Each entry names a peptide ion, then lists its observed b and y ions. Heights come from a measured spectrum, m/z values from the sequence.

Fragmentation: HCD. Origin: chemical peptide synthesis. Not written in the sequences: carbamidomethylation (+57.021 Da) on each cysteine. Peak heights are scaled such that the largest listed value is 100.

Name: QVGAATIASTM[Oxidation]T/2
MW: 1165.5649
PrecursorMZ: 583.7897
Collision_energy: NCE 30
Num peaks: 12
120.066 42 y1
228.134 36 b2
267.101 100 y2
285.156 10 b3
356.193 14 b4
368.149 37 y3
427.230 12 b5
455.181 19 y4
526.218 17 y5
528.278 18 b6
641.362 29 b7
712.399 17 b8

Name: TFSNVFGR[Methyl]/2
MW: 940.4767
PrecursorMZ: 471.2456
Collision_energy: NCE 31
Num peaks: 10
189.135 6 y1
246.156 9 y2
249.123 19 b2
336.155 3 b3
393.224 31 y3
492.293 16 y4
549.267 1 b5
606.336 20 y5
693.368 100 y6
840.436 4 y7

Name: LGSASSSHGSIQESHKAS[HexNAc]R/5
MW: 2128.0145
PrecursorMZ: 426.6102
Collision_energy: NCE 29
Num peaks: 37
171.113 96 b2
175.119 18 y1
258.145 15 b3
296.823 1 y6(3+)
329.182 3 b4
332.685 3 y4(2+)
392.683 2 b9(2+)
401.214 19 y5(2+)
436.199 10 b10(2+)
444.730 19 y6(2+)
465.230 6 y2
468.236 1 y11(3+)
492.741 1 b11(2+)
503.246 3 b6
509.252 11 y7(2+)
513.922 36 y12(3+)
536.267 31 y3
542.933 20 y13(3+)
571.943 30 y14(3+)
573.281 7 y8(2+)
590.278 3 b7
600.954 100 y15(3+)
624.633 49 y16(3+)
629.823 1 y9(2+)
652.308 1 b18(3+)
664.362 22 y4
673.339 6 y10(2+)
701.850 20 y11(2+)
727.337 4 b8
770.379 8 y12(2+)
784.358 5 b9
797.384 3 b16(2+)
801.421 6 y5
813.895 3 y13(2+)
871.390 8 b10
888.453 5 y6
1017.496 1 y7

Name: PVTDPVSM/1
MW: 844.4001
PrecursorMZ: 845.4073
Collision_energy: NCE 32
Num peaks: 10
197.128 77 b2
237.090 11 y2
298.176 16 b3
336.159 4 y3
413.203 100 b4
433.212 52 y4
510.256 17 b5
548.238 5 y5
609.324 12 b6
696.356 9 b7

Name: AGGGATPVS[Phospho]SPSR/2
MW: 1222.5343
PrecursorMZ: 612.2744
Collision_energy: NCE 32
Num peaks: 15
129.066 12 b2
175.119 16 y1
186.087 13 b3
243.109 50 b4
314.146 36 b5
359.204 24 y3
405.181 61 y7(2+)
415.194 39 b6
446.236 24 y4
455.705 27 y8(2+)
611.315 3 b8
613.234 14 y5
809.355 100 y7
910.403 27 y8
981.440 7 y9

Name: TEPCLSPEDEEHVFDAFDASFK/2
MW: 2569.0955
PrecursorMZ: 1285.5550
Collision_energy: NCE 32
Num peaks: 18
147.113 13 y1
231.098 19 b2
294.181 18 y2
381.213 26 y3
452.250 38 y4
567.277 23 y5
601.265 15 b5
688.297 11 b6
785.383 29 y7
900.410 21 y8
941.910 30 y16(2+)
985.426 15 y17(2+)
1041.968 12 y18(2+)
1047.478 54 y9
1146.547 22 y10
1170.510 100 y20(2+)
1283.605 26 y11
1541.691 14 y13

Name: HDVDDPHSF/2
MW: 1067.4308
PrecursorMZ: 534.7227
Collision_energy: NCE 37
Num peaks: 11
166.086 21 y1
253.093 100 b2
253.118 11 y2
352.162 21 b3
390.177 34 y3
408.667 9 b7(2+)
467.188 27 b4
487.230 35 y4
582.215 100 b5
679.268 27 b6
816.352 6 y7

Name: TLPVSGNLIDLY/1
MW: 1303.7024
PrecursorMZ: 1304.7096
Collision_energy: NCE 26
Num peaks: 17
215.139 1 b2
312.192 2 b3
411.260 3 b4
498.292 2 b5
523.276 2 y4
555.314 2 b6
636.360 3 y5
669.357 9 b7
750.403 2 y6
782.441 38 b8
807.425 3 y7
894.457 11 y8
895.525 31 b9
993.525 6 y9
1010.552 30 b10
1090.578 100 y10
1123.636 30 b11